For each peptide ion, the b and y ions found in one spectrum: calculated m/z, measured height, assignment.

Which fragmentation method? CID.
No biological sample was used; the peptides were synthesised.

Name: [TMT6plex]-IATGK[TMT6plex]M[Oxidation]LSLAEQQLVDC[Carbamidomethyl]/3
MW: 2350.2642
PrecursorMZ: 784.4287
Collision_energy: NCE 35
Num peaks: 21
294.075 10 y2
343.254 2 b1
393.144 3 y3
506.228 2 y4
572.361 1 b4
595.373 3 b7^2
634.286 4 y5
638.889 4 b8^2
695.431 15 b9^2
730.949 12 b10^2
762.345 13 y6
795.470 8 b11^2
859.500 16 b12^2
891.388 3 y7
923.529 18 b13^2
962.425 2 y8
969.497 1 y15^2
980.071 28 b14^2
1005.016 2 y16^2
1029.605 100 b15^2
1087.119 19 b16^2

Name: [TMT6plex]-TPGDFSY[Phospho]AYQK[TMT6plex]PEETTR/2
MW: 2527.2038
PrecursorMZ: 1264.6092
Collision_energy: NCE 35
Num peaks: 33
377.214 3 y3
485.292 3 b3
506.257 10 y4
600.319 55 b4
635.299 2 y5
690.870 1 y9^2
732.352 49 y6
747.387 6 b5
834.419 4 b6
847.903 2 y11^2
891.419 3 y12^2
898.937 5 b11^2
947.463 3 b12^2
964.953 22 y13^2
1011.984 6 b13^2
1022.467 4 y14^2
1050.978 63 y15^2
1076.506 3 b14^2
1077.449 6 b7
1089.610 23 y7
1099.504 100 y16^2
1127.030 3 b15^2
1148.486 11 b8
1177.553 10 b16^2
1217.669 54 y8
1311.550 6 b9
1380.732 10 y9
1439.608 11 b10
1451.769 9 y10
1694.799 3 y11
1781.831 4 y12
1796.866 24 b11
1928.899 41 y13

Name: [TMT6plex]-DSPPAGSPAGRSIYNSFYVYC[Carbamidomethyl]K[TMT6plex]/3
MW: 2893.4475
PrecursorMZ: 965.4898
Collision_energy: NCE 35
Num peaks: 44
345.197 12 b1
376.276 15 y1
432.229 9 b2
529.282 1 b3
536.306 7 y2
598.305 1 y7^2
611.823 2 b11^2
655.326 2 y8^2
697.372 4 b5
699.370 19 y3
711.881 3 b13^2
736.858 4 y9^2
754.393 5 b6
793.412 7 b14^2
798.438 12 y4
836.916 3 y11^2
841.425 8 b7
850.434 8 b15^2
893.950 15 b16^2
914.966 21 y12^2
938.478 11 b8
943.477 100 y13^2
967.484 2 b17^2
1009.515 4 b9
1027.522 13 y15^2
1049.016 14 b18^2
1066.537 1 b10
1071.038 3 y16^2
1098.550 16 b19^2
1099.549 8 y17^2
1108.570 6 y6
1135.067 2 y18^2
1180.081 8 b20^2
1183.594 16 y19^2
1195.602 4 y7
1222.638 4 b11
1232.120 67 y20^2
1260.097 8 b21^2
1275.636 58 y21^2
1309.670 5 b12
1472.708 4 y9
1585.792 2 y10
1672.824 3 y11
1699.860 3 b15

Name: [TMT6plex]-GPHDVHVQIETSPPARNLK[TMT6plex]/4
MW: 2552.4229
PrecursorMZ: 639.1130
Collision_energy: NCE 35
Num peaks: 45
287.192 4 b1
318.669 5 b4^2
368.203 2 b5^2
376.276 6 y1
384.244 2 b2
436.732 29 b6^2
447.928 1 y10^3
464.301 4 y6^2
481.591 2 b11^3
485.622 2 y11^3
486.267 13 b7^2
489.360 2 y2
512.827 20 y7^2
521.303 12 b3
528.309 1 y12^3
542.953 1 b13^3
550.296 20 b8^2
556.343 11 y8^2
561.331 3 y13^3
575.304 3 b14^3
598.983 3 b15^3
603.403 7 y3
606.867 41 y9^2
607.018 38 y14^3
651.016 3 b16^3
671.388 46 y10^2
678.383 2 y16^3
689.031 3 b17^3
721.883 3 b11^2
724.069 2 y17^3
726.725 3 b18^3
727.930 55 y11^2
735.399 22 b5
756.420 7 y18^3
759.504 15 y4
765.399 2 b12^2
791.959 86 y12^2
813.925 1 b13^2
841.494 100 y13^2
872.458 6 b6
910.023 5 y14^2
927.594 1 y6
959.557 2 y15^2
971.526 1 b7
1024.646 2 y7

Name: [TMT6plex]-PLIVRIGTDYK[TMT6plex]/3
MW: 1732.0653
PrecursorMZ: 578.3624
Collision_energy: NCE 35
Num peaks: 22
188.642 2 y1^2
376.276 21 y1
404.784 16 b5^2
440.307 10 b2
461.326 1 b6^2
463.263 1 y6^2
489.837 6 b7^2
539.339 100 y2
540.361 29 b8^2
541.314 6 y7^2
553.391 26 b3
590.848 4 y8^2
597.874 96 b9^2
647.390 10 y9^2
652.460 9 b4
654.366 13 y3
679.406 5 b10^2
703.932 11 y10^2
755.414 13 y4
812.435 13 y5
925.519 11 y6
1194.741 3 b9

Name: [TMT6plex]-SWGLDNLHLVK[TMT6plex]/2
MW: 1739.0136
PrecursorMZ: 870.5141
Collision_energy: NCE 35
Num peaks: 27
317.202 9 b1
376.276 63 y1
475.344 39 y2
476.811 7 y6^2
503.282 8 b2
560.303 15 b3
576.804 15 b8^2
588.428 35 y3
590.866 5 y8^2
619.377 4 y9^2
633.346 7 b9^2
673.387 13 b4
682.880 4 b10^2
712.417 14 y10^2
725.487 43 y4
788.414 100 b5
838.571 22 y5
902.457 22 b6
952.614 72 y6
1015.541 36 b7
1067.641 15 y7
1152.600 29 b8
1180.725 6 y8
1237.747 19 y9
1265.684 29 b9
1364.752 36 b10
1423.826 8 y10